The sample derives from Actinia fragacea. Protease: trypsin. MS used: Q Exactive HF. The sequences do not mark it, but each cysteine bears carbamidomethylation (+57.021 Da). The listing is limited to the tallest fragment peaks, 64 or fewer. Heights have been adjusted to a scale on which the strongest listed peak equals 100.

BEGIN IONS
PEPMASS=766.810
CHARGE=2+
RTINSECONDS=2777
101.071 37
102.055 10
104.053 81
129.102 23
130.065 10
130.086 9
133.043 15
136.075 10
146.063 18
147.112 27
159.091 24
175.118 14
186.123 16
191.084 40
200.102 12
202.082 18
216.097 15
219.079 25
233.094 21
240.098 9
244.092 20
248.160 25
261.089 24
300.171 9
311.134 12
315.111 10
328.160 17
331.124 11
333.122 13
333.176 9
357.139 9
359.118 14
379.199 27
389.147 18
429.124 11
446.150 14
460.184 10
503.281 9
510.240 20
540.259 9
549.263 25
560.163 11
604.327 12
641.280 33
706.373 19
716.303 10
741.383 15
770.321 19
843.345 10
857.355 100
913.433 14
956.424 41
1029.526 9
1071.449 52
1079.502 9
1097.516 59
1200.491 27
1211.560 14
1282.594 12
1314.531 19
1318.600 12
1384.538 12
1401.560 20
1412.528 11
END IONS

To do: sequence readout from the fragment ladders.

With a charge of 2+, the precursor at m/z 766.810 amounts to 1531.605 Da as a neutral molecule.

y series, reading in from the C-terminus, initial value water plus a proton (19.018):
y1 147.112: +128.094 = K
y2 248.160: +101.048 = T
y3 379.199: +131.039 = M
y4 510.240: +131.041 = M
y5 641.280: +131.040 = M
y6 770.321: +129.041 = E
y7 857.355: +87.034 = S
y8 956.424: +99.069 = V
y9 1071.449: +115.025 = D
y10 1200.491: +129.042 = E
y11 1314.531: +114.040 = N
y12 1401.560: +87.029 = S
How far from the last y ion to MH+? 131.05 = M

b ladder, read from the N-terminal end, beginning with a proton (1.007):
b2 219.079: +218.072 = a gap that fits A + M(+15.99), or M + S (order open)
b3 333.122: +114.043 = N

The spectrum is assigned to MSNEDVSEMMMTK, calculated mass 1531.603 Da.

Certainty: confident
Fragment annotation:
857.355: y7
104.053: Imm-M
1071.449: y9
956.424: y8
191.084: a2
641.280: y5
147.112: y1
1200.491: y10
379.199: y3
248.160: y2
219.079: b2
261.089: EM internal
129.102: y1-18
233.094: MT internal
1401.560: y12
244.092: NE internal
510.240: y4
770.321: y6
1314.531: y11
202.082: SN internal
216.097: NE-28 internal
446.150: SNED internal
359.118: NED internal
333.122: b3
1384.538: y12-17
331.124: SNE internal
560.163: b5-17
102.055: Imm-E
315.111: b3-18
130.086: y1-17